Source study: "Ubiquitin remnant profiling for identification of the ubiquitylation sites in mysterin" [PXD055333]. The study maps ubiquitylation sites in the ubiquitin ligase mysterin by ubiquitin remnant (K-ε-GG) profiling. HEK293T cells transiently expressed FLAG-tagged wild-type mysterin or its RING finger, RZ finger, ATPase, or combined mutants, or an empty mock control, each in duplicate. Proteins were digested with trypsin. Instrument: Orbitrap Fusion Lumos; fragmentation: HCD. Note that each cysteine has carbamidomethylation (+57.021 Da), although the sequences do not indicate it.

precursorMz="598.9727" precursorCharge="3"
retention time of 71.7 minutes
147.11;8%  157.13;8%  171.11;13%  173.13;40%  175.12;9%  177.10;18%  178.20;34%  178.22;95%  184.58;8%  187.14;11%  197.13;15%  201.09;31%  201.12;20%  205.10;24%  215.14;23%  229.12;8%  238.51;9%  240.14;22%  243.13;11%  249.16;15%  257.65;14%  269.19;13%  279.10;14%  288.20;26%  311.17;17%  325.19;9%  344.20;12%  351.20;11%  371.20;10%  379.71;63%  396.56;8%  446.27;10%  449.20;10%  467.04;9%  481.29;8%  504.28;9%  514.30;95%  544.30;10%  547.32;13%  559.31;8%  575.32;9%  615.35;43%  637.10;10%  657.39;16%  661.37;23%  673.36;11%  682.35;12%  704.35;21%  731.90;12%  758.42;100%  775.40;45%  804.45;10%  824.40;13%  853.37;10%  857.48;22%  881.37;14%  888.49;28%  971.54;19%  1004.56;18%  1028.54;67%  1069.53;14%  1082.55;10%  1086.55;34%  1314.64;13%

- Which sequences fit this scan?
  FGIYDIDNK[GG]TPELR (99%)

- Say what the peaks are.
  y1 175.12 | a2 177.10 | b2 205.10 | y4²⁺ 257.65 | y2 288.20 | internal GIYD 449.20 | y4 514.30 | y5 615.35 | y6 857.48 | y7 971.54 | y8-NH3 1069.53 | y8 1086.55 | y10 1314.64